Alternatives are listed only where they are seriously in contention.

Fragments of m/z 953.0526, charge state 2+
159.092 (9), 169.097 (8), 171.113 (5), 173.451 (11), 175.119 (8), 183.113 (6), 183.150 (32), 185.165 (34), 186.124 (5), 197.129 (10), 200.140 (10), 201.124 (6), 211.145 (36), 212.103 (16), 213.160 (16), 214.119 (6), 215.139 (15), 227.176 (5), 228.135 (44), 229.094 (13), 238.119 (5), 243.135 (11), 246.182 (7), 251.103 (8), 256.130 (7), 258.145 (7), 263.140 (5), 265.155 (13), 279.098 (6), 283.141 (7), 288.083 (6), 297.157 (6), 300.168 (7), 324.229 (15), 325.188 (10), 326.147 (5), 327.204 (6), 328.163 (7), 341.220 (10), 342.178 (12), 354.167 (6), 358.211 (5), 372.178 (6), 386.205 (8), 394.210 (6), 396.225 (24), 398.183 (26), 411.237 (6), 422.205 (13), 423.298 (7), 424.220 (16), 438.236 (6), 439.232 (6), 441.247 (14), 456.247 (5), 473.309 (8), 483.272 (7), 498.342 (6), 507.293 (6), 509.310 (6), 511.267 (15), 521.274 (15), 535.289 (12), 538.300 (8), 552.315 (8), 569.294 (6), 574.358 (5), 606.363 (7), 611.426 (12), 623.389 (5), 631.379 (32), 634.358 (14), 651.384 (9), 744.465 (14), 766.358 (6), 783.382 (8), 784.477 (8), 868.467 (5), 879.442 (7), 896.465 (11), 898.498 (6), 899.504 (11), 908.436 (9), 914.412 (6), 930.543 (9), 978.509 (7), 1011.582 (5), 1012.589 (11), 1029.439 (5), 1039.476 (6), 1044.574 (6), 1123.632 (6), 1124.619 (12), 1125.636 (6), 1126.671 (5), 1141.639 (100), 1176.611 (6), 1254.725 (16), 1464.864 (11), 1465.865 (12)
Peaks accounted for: [(246.18, "y2"), (473.31, "y4"), (574.36, "y5"), (631.38, "y6"), (744.47, "y7"), (930.54, "y8"), (1141.64, "y10"), (1254.73, "y11"), (1464.86, "y13"), (213.16, "b2"), (327.20, "b4"), (441.25, "b5"), (538.30, "b6"), (651.38, "b7"), (1123.63, "y10-H2O"), (1124.62, "y10-NH3"), (424.22, "b5-NH3"), (521.27, "b6-NH3"), (634.36, "b7-NH3"), (185.17, "a2"), (623.39, "a7"), (228.14, "internal-IGG"), (229.09, "internal-GGN"), (324.23, "internal-PII"), (325.19, "internal-NPI"), (326.15, "internal-GGNP"), (342.18, "internal-IGGN"), (386.21, "internal-IGTN"), (398.18, "internal-PNW"), (511.27, "internal-IPNW"), (159.09, "immonium W"), (1465.87, "y13 13C")]
Leading candidate: VIGGNPIIPNWIGTNLVK [0.99]
Chemical formula: C89H145N23O23 | Precursor error: +1.2 ppm | Backbone bonds with an ion: 12 of 17 | From protein: ROK family protein (HMPREF0397_0513, D5RBC8) | Organism: Fusobacterium nucleatum | Residues the ladder does not order: V1-I2, P9-N10, N15-L16, V17-K18

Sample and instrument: The sample derives from Fusobacterium nucleatum subsp. nucleatum ATCC 23726. Conditions of this sample: strain: ATCC 23726; material: cells; genome: NZ_CP028109.1. Protease used: trypsin. Setup: Orbitrap Fusion, HCD.